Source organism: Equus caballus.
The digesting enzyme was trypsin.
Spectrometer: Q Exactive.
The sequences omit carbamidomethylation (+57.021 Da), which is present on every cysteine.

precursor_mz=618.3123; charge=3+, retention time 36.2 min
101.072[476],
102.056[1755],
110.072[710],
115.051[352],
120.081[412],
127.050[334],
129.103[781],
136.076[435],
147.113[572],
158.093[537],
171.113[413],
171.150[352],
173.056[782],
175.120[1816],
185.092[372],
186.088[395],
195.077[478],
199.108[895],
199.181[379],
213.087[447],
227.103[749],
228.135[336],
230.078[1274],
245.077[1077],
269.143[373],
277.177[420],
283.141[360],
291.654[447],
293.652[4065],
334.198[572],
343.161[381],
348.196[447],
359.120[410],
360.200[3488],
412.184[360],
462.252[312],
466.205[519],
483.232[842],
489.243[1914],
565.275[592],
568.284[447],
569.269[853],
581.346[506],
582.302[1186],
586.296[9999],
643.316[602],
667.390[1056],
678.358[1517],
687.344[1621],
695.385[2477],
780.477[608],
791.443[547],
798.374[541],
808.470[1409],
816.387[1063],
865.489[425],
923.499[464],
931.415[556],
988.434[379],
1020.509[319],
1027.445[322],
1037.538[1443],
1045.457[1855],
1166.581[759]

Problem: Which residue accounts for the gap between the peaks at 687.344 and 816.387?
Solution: gap=129.043; residue=glutamate (E); residue mass=129.043

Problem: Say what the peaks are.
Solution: {"175.12": "y1", "360.20": "y3", "489.24": "y4", "586.30": "y5", "293.65": "y5++", "687.34": "y6", "816.39": "y7", "931.42": "y8", "466.21": "y8++", "988.43": "y9", "1045.46": "y10", "483.23": "b4", "582.30": "b5", "291.65": "b5++", "695.39": "b6", "348.20": "b6++", "808.47": "b7", "865.49": "b8", "1037.54": "b10", "1166.58": "b11", "158.09": "y1-NH3", "568.28": "y5-H2O", "569.27": "y5-NH3", "798.37": "y7-H2O", "1027.45": "y10-H2O", "195.08": "b2-NH3", "565.28": "b5-NH3", "283.14": "b5-NH3++", "678.36": "b6-NH3", "791.44": "b7-NH3", "1020.51": "b10-NH3", "667.39": "a6", "780.48": "a7", "115.05": "GG internal", "171.11": "IG internal", "173.06": "GD internal", "185.09": "PD-CO internal", "186.09": "GQ internal", "199.11": "TP internal", "213.09": "PD internal", "227.10": "PE internal", "228.14": "IGG internal", "230.08": "GGD internal", "245.08": "DE internal", "343.16": "IGGD internal", "359.12": "GGDE internal", "412.18": "PEGQ internal", "581.35": "PDRVL internal", "101.07": "Imm-Q", "102.06": "Imm-E"}

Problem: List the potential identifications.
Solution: NPDRVLIGGDETPEGQR
Confidence: high, 99%
Alternative assignments: none in contention

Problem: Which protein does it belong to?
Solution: UDP-glucose 6-dehydrogenase (UGDH, A0A3Q2HZR9), residues 183 to 199.